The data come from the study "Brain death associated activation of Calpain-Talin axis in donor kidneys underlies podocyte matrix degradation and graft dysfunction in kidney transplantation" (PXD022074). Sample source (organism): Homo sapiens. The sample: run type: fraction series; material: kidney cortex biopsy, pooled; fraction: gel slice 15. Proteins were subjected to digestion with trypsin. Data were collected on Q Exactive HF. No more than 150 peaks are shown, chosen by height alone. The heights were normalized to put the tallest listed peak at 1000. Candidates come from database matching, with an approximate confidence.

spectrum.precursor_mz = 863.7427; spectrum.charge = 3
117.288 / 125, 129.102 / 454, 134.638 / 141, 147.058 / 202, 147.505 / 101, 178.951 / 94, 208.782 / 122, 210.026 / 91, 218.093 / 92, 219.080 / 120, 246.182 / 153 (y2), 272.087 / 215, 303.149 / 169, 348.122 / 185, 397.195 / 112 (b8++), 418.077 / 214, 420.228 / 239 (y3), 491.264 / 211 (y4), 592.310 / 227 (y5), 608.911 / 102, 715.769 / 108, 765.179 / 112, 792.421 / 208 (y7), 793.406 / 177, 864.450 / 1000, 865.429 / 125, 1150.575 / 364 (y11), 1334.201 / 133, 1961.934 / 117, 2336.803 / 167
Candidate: KGGSYTQAASSDSAQGSDVSLTAC[+71.0371]KV
Estimated probability: 0.40
Other candidates: something unlisted, 0.60
Measured neutral mass: 2588.206 Da